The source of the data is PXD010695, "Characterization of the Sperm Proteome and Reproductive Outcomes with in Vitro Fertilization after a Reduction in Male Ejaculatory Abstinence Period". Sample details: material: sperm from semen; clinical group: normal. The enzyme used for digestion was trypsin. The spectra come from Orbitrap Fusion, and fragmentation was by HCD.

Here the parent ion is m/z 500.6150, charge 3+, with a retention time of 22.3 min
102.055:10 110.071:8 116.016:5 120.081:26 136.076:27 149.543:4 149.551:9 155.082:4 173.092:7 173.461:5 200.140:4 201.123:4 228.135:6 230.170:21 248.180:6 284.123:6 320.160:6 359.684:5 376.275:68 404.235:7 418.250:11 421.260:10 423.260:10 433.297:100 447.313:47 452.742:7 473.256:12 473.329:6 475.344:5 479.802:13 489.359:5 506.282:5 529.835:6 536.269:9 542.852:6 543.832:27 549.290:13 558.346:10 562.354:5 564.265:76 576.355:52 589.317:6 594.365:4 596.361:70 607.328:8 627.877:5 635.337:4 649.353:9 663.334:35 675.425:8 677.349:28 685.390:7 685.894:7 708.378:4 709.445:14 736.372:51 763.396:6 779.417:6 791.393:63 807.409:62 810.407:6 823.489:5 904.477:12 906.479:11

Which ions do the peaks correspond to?
376.275 y(1) +K[TMT6plex]
433.297 y(2) +G
596.361 y(3) +Y
709.445 y(4) +L
823.489 y(5) +N
404.235 b(2) +[TMT6plex]-SS
564.265 b(3) +C[Carbamidomethyl]
677.349 b(4) +I
791.393 b(5) +N
904.477 b(6) +L
536.269 a(3)
649.353 a(4)
763.396 a(5)
200.140 internal IN-28
228.135 internal IN
136.076 immonium Y
230.170 cleaved tag

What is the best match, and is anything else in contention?
[TMT6plex]-SSC[Carbamidomethyl]INLYGK[TMT6plex]
Reliability: very strong, 99%

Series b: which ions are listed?
b2, b3, b4, b5 and b6.

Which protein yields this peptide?
Maestro heat-like repeat-containing protein family member 7 (MROH7, Q68CQ1), residues 1102 to 1110.

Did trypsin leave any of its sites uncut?
Missed sites: 0.

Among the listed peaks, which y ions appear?
y1, y2, y3, y4 and y5.